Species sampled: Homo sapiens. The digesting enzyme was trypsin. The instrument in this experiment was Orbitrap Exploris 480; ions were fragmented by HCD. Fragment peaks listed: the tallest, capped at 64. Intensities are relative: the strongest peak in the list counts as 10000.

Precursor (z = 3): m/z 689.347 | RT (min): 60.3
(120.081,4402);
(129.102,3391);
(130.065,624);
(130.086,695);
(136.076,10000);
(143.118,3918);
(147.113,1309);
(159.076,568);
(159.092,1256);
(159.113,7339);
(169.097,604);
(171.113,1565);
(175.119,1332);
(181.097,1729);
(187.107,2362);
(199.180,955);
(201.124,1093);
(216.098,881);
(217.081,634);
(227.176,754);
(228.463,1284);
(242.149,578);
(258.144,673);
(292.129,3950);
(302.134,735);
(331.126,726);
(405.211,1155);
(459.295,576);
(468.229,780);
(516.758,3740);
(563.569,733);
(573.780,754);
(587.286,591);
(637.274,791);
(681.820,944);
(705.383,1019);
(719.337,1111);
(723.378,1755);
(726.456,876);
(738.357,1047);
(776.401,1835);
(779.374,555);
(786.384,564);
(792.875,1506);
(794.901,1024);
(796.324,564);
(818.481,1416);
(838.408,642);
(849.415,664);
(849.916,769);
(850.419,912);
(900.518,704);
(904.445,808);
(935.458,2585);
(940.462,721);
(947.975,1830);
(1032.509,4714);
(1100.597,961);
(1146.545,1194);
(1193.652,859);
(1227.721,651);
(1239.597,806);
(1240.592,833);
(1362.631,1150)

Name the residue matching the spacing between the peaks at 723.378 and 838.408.
The step is 115.030; aspartate (D) has residue mass 115.027 and matches it.

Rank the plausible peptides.
* SVYQLLSENPPDGERFSK (confidence 0.99)

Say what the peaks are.
147.113 = y1 +K | 723.378 = y6 | 838.408 = y7 +D | 935.458 = y8 +P | 468.229 = y8++ | 1032.509 = y9 +P | 516.758 = y9++ | 1146.545 = y10 +N | 573.780 = y10++ | 1362.631 = y12 +SE | 681.820 = y12++ | 738.357 = y13++ +L | 794.901 = y14++ +L | 940.462 = y16++ +YQ | 187.107 = b2 +SV | 129.102 = y1-H2O | 130.086 = y1-NH3 | 786.384 = y14-NH3++ | 850.419 = y15-NH3++ | 169.097 = b2-H2O | 159.113 = a2 | 199.180 = internal LL-CO | 201.124 = internal LS | 217.081 = internal SE | 227.176 = internal LL | 242.149 = internal QL | 292.129 = internal YQ | 331.126 = internal SEN | 405.211 = internal YQL | 120.081 = F immonium | 136.076 = Y immonium

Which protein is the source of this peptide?
THO complex subunit 1 (THOC1, Q96FV9), residues 359 to 376.

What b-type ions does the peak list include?
b2.